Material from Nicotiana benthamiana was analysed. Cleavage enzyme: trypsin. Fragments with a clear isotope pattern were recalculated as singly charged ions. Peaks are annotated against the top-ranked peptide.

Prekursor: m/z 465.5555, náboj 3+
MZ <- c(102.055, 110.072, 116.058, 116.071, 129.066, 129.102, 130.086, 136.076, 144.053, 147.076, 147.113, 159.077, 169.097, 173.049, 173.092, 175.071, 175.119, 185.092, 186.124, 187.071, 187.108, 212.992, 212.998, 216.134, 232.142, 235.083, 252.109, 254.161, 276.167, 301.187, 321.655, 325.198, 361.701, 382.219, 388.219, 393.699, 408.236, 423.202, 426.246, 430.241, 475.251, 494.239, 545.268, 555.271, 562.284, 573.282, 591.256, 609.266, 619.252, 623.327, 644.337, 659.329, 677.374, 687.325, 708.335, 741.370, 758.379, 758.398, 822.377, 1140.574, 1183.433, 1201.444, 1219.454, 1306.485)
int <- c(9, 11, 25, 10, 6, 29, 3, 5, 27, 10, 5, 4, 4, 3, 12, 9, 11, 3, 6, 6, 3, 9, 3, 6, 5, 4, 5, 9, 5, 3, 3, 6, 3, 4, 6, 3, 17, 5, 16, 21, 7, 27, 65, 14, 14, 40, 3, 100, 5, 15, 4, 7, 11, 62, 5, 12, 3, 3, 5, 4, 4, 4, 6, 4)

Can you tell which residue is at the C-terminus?
Arginine, i.e. R.

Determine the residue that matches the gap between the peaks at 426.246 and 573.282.
The two peaks differ by 147.036; this matches methionine (M) with oxidation, residue mass 147.035.

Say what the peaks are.
int DA-28 at 159.077; int PA at 169.097; int AT at 173.092; y1 at 175.119; int DA at 187.071; b2 at 254.161; y2 at 276.167; b3 at 325.198; b7^2 at 393.699; b4-18 at 408.236; y3 at 423.202; b4 at 426.246; y4-64 at 430.241; y4 at 494.239; y5-64 at 545.268; b5-18 at 555.271; b5 at 573.282; y5-18 at 591.256; y5 at 609.266; b6-64 at 623.327; y6-64 at 644.337; a6 at 659.329; b6 at 687.325; y6 at 708.335; y7-64 at 758.379; y7 at 822.377

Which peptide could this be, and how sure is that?
RPATM(+15.99)NVDAM(+15.99)TR
Confidence: 0.99
Other candidates: nothing close

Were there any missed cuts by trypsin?
Zero.

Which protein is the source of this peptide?
AMSH-like ubiquitin thioesterase 3 (LOC104212656, A0A1U7VDB2, Nicotiana sylvestris), residues 55 to 66 (other genes whose proteins hold it: 2).

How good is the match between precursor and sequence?
Referenced to the computed m/z of 465.5553, the error is +0.3 ppm.

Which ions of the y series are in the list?
y1, y2, y3, y4, y5, y6 and y7.